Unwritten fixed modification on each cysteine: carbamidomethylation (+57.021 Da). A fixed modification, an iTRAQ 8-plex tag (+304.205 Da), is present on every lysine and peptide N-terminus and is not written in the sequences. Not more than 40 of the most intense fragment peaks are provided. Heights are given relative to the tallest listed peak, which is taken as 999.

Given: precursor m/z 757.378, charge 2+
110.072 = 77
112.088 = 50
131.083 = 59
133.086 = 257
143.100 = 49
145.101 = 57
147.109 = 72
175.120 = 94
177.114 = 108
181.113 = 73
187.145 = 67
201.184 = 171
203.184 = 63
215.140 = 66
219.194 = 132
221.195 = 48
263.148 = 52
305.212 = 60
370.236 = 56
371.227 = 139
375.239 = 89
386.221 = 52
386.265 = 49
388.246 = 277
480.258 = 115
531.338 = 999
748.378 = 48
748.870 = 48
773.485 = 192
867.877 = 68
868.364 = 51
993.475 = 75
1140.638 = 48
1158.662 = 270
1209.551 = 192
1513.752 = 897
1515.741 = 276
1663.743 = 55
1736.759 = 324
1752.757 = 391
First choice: SEGVNQDTFGR
Estimated confidence: fair
Measured neutral mass: 1512.741 Da
Ion assignments:
  175.120 y1
  480.258 y4
  993.475 y9
  748.378 precursor-H2O++
  748.870 precursor-NH3++
  1513.752 precursor
  112.088 imm(R-NH3)
  305.212 intact tag

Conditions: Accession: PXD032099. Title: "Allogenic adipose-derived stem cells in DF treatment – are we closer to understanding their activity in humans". The sample was prepared from Homo sapiens. Digested with trypsin. Instrument used: Q Exactive. Fragment peaks have been charge-reduced to 1+ wherever their charge could be determined.